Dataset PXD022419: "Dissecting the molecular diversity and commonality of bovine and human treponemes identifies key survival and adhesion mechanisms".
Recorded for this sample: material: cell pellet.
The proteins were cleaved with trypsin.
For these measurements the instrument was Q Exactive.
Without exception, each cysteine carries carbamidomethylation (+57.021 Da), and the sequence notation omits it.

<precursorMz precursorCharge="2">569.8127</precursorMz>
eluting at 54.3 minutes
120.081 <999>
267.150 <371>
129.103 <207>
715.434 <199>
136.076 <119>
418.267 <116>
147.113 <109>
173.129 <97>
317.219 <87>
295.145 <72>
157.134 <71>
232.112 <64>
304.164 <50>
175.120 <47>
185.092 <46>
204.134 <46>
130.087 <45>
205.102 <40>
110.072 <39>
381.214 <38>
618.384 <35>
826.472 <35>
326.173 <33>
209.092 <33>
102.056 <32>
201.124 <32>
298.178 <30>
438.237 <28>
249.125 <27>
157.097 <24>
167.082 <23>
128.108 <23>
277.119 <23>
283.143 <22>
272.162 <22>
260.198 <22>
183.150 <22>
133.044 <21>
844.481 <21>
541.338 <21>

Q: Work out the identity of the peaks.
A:
147.113 y1
260.198 y2
317.219 y3
418.267 y4
618.384 y6
715.434 y7
844.481 y8
295.145 b2
129.103 y1-H2O
130.087 y1-NH3
826.472 y8-H2O
267.150 a2
157.097 int(PS-CO)
167.082 int(PS-H2O)
173.129 int(SI-CO)
185.092 int(PS)
201.124 int(SI)
249.125 int(FE-CO)
272.162 int(ITG)
277.119 int(FE)
298.178 int(PSI)
102.056 immonium E
120.081 immonium F

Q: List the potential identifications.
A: FFEPSITGLK [confident]

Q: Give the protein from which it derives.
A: RNA methyltransferase, TrmH family, group 1 (HMPREF9195_00835, A0AA87TFA7, Treponema medium), residues 70 to 79.

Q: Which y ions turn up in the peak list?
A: y1, y2, y3, y4, y6, y7 and y8.

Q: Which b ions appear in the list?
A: b2.

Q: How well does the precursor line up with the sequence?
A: Calculated m/z 569.8108 implies an error of +3.4 ppm.